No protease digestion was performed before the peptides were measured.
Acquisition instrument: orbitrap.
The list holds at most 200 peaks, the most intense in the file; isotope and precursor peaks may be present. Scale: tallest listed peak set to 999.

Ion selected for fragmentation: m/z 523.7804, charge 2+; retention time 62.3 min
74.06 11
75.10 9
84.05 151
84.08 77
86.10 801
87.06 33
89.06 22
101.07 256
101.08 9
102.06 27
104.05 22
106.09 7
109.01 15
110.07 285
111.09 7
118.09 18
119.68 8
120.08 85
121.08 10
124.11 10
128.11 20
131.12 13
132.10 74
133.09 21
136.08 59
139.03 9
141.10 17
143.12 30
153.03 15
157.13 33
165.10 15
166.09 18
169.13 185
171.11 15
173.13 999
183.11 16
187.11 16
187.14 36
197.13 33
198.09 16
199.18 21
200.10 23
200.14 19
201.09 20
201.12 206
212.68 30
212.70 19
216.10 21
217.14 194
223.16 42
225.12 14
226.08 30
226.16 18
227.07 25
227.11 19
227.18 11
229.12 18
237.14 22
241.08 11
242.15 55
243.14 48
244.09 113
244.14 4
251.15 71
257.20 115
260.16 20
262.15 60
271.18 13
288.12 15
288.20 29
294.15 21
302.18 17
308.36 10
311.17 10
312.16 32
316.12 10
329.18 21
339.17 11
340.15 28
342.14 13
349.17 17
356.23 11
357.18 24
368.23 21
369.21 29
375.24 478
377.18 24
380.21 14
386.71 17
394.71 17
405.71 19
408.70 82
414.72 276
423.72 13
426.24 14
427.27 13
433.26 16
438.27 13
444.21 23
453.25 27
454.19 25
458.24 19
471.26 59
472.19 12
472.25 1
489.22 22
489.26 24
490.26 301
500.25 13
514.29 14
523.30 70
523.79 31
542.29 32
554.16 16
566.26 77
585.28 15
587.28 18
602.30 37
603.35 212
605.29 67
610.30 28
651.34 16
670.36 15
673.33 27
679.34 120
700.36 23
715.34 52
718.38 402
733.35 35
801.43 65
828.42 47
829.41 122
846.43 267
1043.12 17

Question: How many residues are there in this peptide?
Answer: Its length is 9 residues.

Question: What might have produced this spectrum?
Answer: SLQDIDSRL
Probability: 0.99

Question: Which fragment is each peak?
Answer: 173.13 -> a2, 86.10 -> Imm-L/I, 375.24 -> y3, 718.38 -> y6, 490.26 -> y4, 414.72 -> y7-H2O++, 846.43 -> y7, 101.07 -> Imm-Q, 603.35 -> y5, 201.12 -> b2, 84.05 -> Imm-Q-NH3, 829.41 -> y7-NH3, 244.09 -> QD internal, 132.10 -> y1, 471.26 -> y8-H2O++, 242.15 -> LQ internal, 828.42 -> y7-H2O, 312.16 -> b3-NH3, 288.20 -> y2, 357.18 -> LQD internal, 700.36 -> y6-H2O, 444.21 -> b4, 216.10 -> QD-CO internal, 329.18 -> b3, 458.24 -> b8++, 229.12 -> DI internal, 302.18 -> y5++, 183.11 -> b2-H2O, 423.72 -> y7++, 271.18 -> y2-NH3, 311.17 -> b3-H2O, 472.25 -> y4-H2O

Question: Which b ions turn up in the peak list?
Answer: b2, b3, b4 and b8.